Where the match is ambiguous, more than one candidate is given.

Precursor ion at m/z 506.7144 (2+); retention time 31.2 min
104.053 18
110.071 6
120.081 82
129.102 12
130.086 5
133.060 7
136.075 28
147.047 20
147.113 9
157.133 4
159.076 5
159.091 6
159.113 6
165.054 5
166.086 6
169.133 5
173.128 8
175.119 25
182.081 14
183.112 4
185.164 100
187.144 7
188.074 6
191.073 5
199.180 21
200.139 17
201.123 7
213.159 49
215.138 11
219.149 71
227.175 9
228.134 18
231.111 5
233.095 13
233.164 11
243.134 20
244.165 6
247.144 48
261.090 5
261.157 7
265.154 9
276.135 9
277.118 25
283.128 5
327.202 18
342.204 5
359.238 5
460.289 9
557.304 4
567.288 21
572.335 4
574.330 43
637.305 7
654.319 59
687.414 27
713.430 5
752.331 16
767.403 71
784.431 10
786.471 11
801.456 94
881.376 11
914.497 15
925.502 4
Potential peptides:
- MEDEWFR, 0.95
Modifications: none
Formula: C45H61N11O14S
Share of listed intensity explained: 15%
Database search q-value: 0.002
Measured neutral mass: 1011.414 Da
Residues whose order the peaks leave open: E4-F6
Peak identities:
m/z 175.119: y1
m/z 637.305: y4
m/z 752.331: y5
m/z 881.376: y6
m/z 261.090: b2
m/z 233.095: a2
m/z 104.053: imm. M
m/z 120.081: imm. F
m/z 159.091: imm. W

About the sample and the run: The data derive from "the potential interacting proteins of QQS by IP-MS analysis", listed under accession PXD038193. Material from Arabidopsis thaliana was analysed. The sample: material: anthers; time: flower stage 12-15; genotype: QQS overexpression (35S:QQS-Flag); extract: anti-FLAG immunoprecipitation. The proteins underwent trypsin digestion. Instrument and fragmentation method: LTQ, HCD.